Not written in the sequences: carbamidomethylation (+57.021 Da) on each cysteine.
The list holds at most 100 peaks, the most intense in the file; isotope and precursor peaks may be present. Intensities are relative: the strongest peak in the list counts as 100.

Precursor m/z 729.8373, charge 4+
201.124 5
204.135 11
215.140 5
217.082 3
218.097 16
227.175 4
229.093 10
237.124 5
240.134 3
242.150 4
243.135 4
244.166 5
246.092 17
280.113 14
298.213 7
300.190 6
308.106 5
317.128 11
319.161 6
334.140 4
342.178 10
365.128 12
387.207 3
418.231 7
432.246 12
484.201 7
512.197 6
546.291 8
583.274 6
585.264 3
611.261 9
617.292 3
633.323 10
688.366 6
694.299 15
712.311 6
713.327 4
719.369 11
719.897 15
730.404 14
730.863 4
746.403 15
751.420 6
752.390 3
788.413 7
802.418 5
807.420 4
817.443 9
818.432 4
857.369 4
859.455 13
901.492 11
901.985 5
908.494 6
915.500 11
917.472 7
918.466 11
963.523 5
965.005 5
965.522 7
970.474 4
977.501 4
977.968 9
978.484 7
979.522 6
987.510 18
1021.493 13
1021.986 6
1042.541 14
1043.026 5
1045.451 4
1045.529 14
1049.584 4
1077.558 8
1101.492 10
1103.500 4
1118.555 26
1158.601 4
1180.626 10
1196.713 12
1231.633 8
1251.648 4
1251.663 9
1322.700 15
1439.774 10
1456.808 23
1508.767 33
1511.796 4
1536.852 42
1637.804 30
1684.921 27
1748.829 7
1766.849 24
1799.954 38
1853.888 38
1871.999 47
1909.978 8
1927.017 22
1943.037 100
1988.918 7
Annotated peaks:
- y2, 204.135
- y3, 319.161
- y4, 418.231
- y10, 1049.584
- y11, 1180.626
- y12, 1251.663
- y13, 1322.700
- y14^2+, 719.369
- y15, 1508.767
- y16, 1637.804
- y17, 1766.849
- y18, 1853.888
- y19^2+, 977.968
- y20^2+, 1021.493
- b2, 308.106
- b3, 365.128
- b4, 512.197
- b5, 611.261
- b6, 712.311
- y17-H2O, 1748.829
- b6-H2O, 694.299
- b7-H2O, 857.369
- b9-H2O, 1045.451
- a2, 280.113
- a4, 484.201
- a5, 583.274
- y20^2+ 13C, 1021.986
Proposed peptides: {"CFGFVTYSTSEEADAAMAARPHVVDGK": "99%"}
Chemical formula: C126H190N34O42S2
Calculated monoisotopic mass: 2915.3218 Da
Intensity explained: 28%
Bond coverage: 19 of 26
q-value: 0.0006
Protein: Heterogeneous nuclear ribonucleoprotein A0b isoform X1 (hnrnpa0b, A0AC58H5Q9)
Species: Danio rerio
Stretches of unproven order: C1-F2, A18-V23, G26-K27

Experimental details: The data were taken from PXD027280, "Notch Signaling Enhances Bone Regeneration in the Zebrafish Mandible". Biological source: Danio rerio. Recorded for this sample: material: regenerating mandible tissue. Digestion protease: trypsin. Instrument: Q Exactive HF. Charge deconvolution was applied to those fragments whose charge was readable.